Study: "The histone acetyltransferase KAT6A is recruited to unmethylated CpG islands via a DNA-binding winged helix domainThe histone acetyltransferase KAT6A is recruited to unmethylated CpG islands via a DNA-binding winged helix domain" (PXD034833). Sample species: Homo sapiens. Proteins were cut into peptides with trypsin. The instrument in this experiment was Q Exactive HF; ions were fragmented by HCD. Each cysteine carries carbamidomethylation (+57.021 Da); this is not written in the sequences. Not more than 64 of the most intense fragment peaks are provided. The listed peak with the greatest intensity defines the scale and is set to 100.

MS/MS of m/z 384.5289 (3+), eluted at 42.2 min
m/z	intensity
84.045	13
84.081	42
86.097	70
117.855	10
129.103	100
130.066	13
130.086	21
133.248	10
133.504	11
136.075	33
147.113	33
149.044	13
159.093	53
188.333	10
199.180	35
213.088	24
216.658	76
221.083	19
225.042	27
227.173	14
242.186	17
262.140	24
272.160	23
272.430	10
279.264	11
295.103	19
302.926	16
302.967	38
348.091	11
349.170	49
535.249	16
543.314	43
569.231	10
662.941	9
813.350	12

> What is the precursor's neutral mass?
It is 1150.565 Da, since (m/z − 1.00728) × 3 gives that value.

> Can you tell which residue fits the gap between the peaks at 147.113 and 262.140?
With a residue mass of 115.027, aspartate (D) matches the gap of 115.027.

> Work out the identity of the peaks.
immonium K-17 (84.081), immonium L/I (86.097), y1-18 (129.103), y1-17 (130.086), immonium Y (136.075), y1 (147.113), immonium W (159.093), b2 (242.186), y2 (262.140), y3 (349.170), y4 (535.249), y6 (813.350)

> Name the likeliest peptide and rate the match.
1) LKPDYWSDK, almost certain

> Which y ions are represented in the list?
y1, y2, y3, y4 and y6.